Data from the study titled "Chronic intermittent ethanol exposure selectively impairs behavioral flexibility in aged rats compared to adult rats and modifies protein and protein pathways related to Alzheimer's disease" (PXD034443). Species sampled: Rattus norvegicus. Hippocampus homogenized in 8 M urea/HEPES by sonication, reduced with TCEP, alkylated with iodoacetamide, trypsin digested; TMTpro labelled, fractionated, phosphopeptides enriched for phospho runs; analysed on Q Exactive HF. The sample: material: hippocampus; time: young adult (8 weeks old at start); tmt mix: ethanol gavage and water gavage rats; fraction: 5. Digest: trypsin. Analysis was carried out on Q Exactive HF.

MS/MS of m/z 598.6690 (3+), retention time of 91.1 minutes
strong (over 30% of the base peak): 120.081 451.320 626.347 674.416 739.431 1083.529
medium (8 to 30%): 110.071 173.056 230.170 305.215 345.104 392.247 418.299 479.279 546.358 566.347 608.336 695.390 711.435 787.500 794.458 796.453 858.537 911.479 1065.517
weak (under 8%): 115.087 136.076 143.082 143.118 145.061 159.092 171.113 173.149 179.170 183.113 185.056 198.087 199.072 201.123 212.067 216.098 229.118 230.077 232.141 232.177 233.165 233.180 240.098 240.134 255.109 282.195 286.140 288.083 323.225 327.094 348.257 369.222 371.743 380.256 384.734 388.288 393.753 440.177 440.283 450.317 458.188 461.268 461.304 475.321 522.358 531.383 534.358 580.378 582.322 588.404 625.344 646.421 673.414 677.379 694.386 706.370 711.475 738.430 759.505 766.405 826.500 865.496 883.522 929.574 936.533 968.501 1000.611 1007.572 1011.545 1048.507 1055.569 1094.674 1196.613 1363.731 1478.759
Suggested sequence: [+304.2071]-SSFIGDGDIFK[+304.2071]
ID confidence: 0.99
Modifications: a TMTpro tag on the N-terminus and a TMTpro tag on K11
Calculated mass: 1792.9856 Da
Mass error: -0.3 ppm
Bonds covered: 10 of 10
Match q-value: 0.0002
Neutral mass: 1792.985 Da
Peak identities: b3 = 626.347, y1 = 451.320, b8 = 1083.529, b4 = 739.431, Imm-F = 120.081, b2 = 479.279, int. GDGD = 345.104, tag ion = 305.215, b5 = 796.453, b6 = 911.479, int. GD = 173.056, b3-18 = 608.336, b8-18 = 1065.517, a4 = 711.435, b1 = 392.247, y3 = 711.475, int. DI-28 = 201.123, int. GDG = 230.077, int. DGD = 288.083, int. GD-28 = 145.061, b7 = 968.501, int. IGD = 286.140, b2-18 = 461.268, int. IG-28 = 143.118, y2-18 = 580.378, int. DI = 229.118, y7 = 1055.569, y4 = 826.500, int. IG = 171.113, y5 = 883.522, b9 = 1196.613